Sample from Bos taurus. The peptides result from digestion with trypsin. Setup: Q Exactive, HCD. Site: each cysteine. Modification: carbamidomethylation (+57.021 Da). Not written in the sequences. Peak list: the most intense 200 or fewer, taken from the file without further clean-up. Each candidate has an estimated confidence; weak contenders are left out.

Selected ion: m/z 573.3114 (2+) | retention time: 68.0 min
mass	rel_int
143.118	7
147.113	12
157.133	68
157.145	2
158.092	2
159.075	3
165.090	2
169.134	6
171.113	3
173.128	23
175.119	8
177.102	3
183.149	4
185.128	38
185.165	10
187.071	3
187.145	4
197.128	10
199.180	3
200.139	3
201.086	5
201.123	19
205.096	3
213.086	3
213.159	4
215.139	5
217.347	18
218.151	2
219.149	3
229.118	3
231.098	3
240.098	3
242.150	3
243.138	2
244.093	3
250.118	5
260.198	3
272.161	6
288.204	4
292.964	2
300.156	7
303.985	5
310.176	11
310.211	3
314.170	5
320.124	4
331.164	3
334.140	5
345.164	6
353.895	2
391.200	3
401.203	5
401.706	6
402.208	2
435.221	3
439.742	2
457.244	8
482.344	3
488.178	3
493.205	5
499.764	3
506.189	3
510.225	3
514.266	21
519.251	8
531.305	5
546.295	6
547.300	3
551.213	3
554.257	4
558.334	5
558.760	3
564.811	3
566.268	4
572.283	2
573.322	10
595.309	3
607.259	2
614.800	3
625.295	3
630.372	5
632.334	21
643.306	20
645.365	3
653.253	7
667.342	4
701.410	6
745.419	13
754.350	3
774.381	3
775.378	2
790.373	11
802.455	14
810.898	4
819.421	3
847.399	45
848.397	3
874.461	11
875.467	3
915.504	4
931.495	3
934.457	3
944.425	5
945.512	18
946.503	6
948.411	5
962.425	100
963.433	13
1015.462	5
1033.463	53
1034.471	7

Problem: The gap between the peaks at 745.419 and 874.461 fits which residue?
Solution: Measured gap 129.042 versus residue mass 129.043: a match to glutamate (E).

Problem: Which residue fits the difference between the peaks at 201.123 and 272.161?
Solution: Observed 71.038, residue mass 71.037, matched to alanine (A).

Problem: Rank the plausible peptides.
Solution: SLAEILQESR (prob. 99%)

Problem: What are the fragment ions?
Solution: a2 = 173.128; y5 = 632.334; b2 = 201.123; y6 = 745.419; y7 = 874.461; y4 = 519.251; y1 = 175.119; b3 = 272.161; b4 = 401.203; y7 isotope = 875.467; y1-NH3 = 158.092; b4 isotope = 402.208
Another precursor seems to contribute: LADGFEGFYK (2+), giving y1 = 147.113; b2 = 185.128; b3 = 300.156; y2 = 310.176; y3 = 457.244; y4 = 514.266; y5 = 643.306; y6 = 790.373; y7 = 847.399; y8 = 962.425; y9 = 1033.463